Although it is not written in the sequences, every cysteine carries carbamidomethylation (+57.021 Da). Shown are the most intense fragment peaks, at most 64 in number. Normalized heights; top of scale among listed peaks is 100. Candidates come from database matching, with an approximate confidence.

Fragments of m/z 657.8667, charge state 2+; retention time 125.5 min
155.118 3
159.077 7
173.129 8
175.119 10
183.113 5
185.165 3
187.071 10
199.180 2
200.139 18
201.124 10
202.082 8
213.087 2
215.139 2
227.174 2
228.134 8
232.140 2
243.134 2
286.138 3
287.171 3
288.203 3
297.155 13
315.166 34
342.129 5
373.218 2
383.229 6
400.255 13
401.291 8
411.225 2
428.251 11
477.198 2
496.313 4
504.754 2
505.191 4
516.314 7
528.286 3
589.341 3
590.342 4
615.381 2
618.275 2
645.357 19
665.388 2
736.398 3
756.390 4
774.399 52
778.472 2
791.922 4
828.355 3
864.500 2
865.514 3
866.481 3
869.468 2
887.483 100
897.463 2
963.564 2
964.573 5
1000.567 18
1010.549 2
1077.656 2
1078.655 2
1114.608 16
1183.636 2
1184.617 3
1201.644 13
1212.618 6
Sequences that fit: {"LSNILEEDILR": "near certain"}
PTMs: none | Formula: C57H99N15O20 | Monoisotopic mass: 1313.7191 Da | Precursor error: -0.2 ppm | Share of listed intensity explained: 78% | Cleavages seen: 10 of 10 | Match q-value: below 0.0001 | Protein match: Glycerol-3-phosphate cytidyltransferase (tagD2, O67380) | Location: 133-143 | Observed mass: 1313.719 Da
Assigned peaks:
155.118 3 ?
159.077 7 ?
173.129 8 a(2)
175.119 10 y(1)
183.113 5 b(2)-H2O
185.165 3 ?
187.071 10 ?
199.180 2 int. IL-CO
200.139 18 int. NI-CO
201.124 10 b(2)
202.082 8 int. SN
213.087 2 ?
215.139 2 int. LE-CO
227.174 2 int. IL
228.134 8 int. NI
232.140 2 ?
243.134 2 int. LE
286.138 3 ?
287.171 3 a(3)
288.203 3 y(2)
297.155 13 b(3)-H2O
315.166 34 b(3)
342.129 5 ?
373.218 2 ?
383.229 6 ?
400.255 13 a(4)
401.291 8 y(3)
411.225 2 b(4)-NH3
428.251 11 b(4)
477.198 2 ?
496.313 4 ?
504.754 2 ?
505.191 4 ?
516.314 7 y(4)
528.286 3 ?
589.341 3 ?
590.342 4 ?
615.381 2 ?
618.275 2 ?
645.357 19 y(5)
665.388 2 ?
736.398 3 ?
756.390 4 y(6)-H2O
774.399 52 y(6)
778.472 2 ?
791.922 4 ?
828.355 3 ?
864.500 2 ?
865.514 3 ?
866.481 3 ?
869.468 2 y(7)-H2O
887.483 100 y(7)
897.463 2 ?
963.564 2 ?
964.573 5 ?
1000.567 18 y(8)
1010.549 2 ?
1077.656 2 ?
1078.655 2 ?
1114.608 16 y(9)
1183.636 2 y(10)-H2O
1184.617 3 y(10)-NH3
1201.644 13 y(10)
1212.618 6 ?
Probable co-eluting peptide: GEVTPDEYIVFKPTLMK (3+), giving 187.071 b(2), 286.138 b(3), 589.341 y(5), 864.500 y(7), 963.564 y(8)

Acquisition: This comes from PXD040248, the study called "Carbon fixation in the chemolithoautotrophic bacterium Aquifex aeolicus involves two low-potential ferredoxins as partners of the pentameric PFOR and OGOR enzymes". Taxon: Aquifex aeolicus. Experimental condition: strain: VF5; material: cells; medium: SME mineral medium with H2/CO2 and thiosulfate; time: late exponential phase; extract: soluble fraction. Enzyme: trypsin. Acquired on Q Exactive with HCD.